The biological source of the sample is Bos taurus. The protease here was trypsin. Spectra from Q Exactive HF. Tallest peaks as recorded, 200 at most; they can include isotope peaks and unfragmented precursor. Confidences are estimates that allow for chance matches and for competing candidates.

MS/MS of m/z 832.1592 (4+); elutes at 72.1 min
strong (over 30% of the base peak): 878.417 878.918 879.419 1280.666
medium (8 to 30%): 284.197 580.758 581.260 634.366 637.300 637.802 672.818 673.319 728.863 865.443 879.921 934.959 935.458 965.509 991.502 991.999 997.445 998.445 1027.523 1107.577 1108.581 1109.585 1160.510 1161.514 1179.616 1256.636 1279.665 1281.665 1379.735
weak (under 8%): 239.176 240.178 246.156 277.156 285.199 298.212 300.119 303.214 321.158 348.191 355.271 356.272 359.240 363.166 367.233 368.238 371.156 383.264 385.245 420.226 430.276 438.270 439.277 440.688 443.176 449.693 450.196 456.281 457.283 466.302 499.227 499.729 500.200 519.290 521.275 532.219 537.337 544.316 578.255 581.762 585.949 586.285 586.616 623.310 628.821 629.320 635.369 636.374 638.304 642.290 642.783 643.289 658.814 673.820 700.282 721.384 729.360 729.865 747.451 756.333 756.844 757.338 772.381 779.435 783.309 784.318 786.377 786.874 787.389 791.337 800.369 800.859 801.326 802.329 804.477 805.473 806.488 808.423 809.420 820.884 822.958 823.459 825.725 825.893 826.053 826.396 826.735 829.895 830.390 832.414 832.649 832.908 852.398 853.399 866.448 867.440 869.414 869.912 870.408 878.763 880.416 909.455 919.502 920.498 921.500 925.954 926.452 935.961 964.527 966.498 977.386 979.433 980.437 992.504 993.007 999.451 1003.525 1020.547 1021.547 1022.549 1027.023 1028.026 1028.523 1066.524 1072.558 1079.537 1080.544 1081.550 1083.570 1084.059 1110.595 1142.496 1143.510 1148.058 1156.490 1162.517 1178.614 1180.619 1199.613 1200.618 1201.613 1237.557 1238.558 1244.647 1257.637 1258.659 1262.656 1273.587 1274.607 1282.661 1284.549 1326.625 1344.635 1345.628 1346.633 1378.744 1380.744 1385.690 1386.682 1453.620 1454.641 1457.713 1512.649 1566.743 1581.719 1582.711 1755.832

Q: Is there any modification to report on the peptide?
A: No, none.

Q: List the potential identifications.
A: SPEEGAETPVYLALLPSDAEGPHGEFISEKR, very likely, 90%; or PSEEGAETPVYLALLPSDAEGPHGEFISEKR, long shot, 5%
Two adjacent residues could be the other way round.

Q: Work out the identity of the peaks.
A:
y2: 303.21
y4: 519.29
y6: 779.44
y8: 965.51
y10: 1199.61
y11: 1256.64
y11 2+: 628.82
y12: 1385.69
y13 2+: 728.86
y14 2+: 786.38
y15 2+: 829.90
y16: 1755.83
y16 2+: 878.42
y16 3+: 585.95
y17 2+: 934.96
y18 2+: 991.50
y19 2+: 1027.02
y20 2+: 1083.57
b4: 443.18
b5: 500.20
b7: 700.28
b8: 801.33
b10: 997.45
b11: 1160.51
b12: 1273.59
b13: 1344.64
b14: 1457.71
y15-H2O 2+: 820.88
y16-H2O 2+: 869.41
y16-NH3 2+: 869.91
y17-H2O 2+: 925.95
b8-H2O: 783.31
b10-H2O: 979.43
b11-H2O: 1142.50
b13-H2O: 1326.63
internal YL: 277.16
internal LAL: 298.21
internal PSD: 300.12
internal YLA: 348.19
internal PSDA: 371.16
internal PVYLA: 544.32
y16 3+ isotope: 586.29
y16 3+ 2nd isotope: 586.62
y11 2+ isotope: 629.32
y13 2+ isotope: 729.36
y13 2+ 2nd isotope: 729.87
b8-H2O isotope: 784.32
y14 2+ isotope: 786.87
b8 isotope: 802.33
y15 2+ isotope: 830.39
y16-NH3 2+ isotope: 870.41
y16 2+ isotope: 878.92
y16 2+ 2nd isotope: 879.42
y16 2+ 3rd isotope: 879.92
y17-H2O 2+ isotope: 926.45
y17 2+ isotope: 935.46
y17 2+ 2nd isotope: 935.96
b10-H2O isotope: 980.44
y18 2+ isotope: 992.00
y18 2+ 2nd isotope: 992.50
y18 2+ 3rd isotope: 993.01
b10 isotope: 998.45
b10 2nd isotope: 999.45
y19 2+ isotope: 1027.52
y19 2+ 2nd isotope: 1028.03
y19 2+ 3rd isotope: 1028.52
b11 isotope: 1161.51
b11 2nd isotope: 1162.52
y10 isotope: 1200.62
y10 2nd isotope: 1201.61
y11 isotope: 1257.64
b13 isotope: 1345.63
b13 2nd isotope: 1346.63
y12 isotope: 1386.68
Apparently also in the isolation window: VALVTASTDGIGFAIAR, 2+, precursor 831.46. Ions: y2 246.16, b3 284.20, y3 359.24, b4 383.26, y4 430.28, y6 634.37, y7 747.45, y8 804.48, y9 919.50, y10 1020.55, y11 1107.58, y12 1178.61, y13 1279.67